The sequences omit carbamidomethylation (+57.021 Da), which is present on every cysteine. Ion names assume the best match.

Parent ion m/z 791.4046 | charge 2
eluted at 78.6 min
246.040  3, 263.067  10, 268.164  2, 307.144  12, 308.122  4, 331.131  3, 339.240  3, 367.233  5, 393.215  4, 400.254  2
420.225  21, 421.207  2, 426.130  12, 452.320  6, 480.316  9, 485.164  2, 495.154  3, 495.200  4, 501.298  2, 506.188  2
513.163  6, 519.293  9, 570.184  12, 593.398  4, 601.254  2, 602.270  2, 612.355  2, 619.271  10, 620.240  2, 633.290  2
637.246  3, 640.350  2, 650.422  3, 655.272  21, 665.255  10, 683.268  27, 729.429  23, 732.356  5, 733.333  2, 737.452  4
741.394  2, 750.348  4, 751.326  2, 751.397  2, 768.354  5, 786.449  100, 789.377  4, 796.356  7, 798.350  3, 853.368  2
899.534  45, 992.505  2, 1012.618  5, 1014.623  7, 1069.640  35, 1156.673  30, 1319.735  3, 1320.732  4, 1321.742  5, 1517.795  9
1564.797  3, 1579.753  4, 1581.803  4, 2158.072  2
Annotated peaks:
mz,ion
263.07,b_2
268.16,internal IGP
307.14,y_2
308.12,internal YSG
367.23,internal GPLV
420.23,y_3
421.21,internal YSGL
426.13,b_3
485.16,a_4
495.15,b_4-H2O
506.19,b_5-CH4SO
513.16,b_4
519.29,y_4
570.18,b_5
619.27,b_6-CH4SO
655.27,a_6
665.26,b_6-H2O
683.27,b_6
729.43,y_6
732.36,b_7-CH4SO
768.35,a_7
786.45,y_7
789.38,b_8-CH4SO
796.36,b_7
853.37,b_8
899.53,y_8
1012.62,y_9
1069.64,y_10
1156.67,y_11
1319.74,y_12
1320.73,y_12+i
1321.74,y_12+2i
1581.80,prec
Candidates, best first: {"DM(ox)YSGLIGPLVICK": "high, 99%"}
Chemical formula: C70H116N16O21S2 | Calculated mass: 1580.7942 Da | Precursor neutral mass: 1580.795 Da

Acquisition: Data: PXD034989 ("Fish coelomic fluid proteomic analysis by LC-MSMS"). The proteins had been digested by trypsin. Instrument | timsTOF Pro.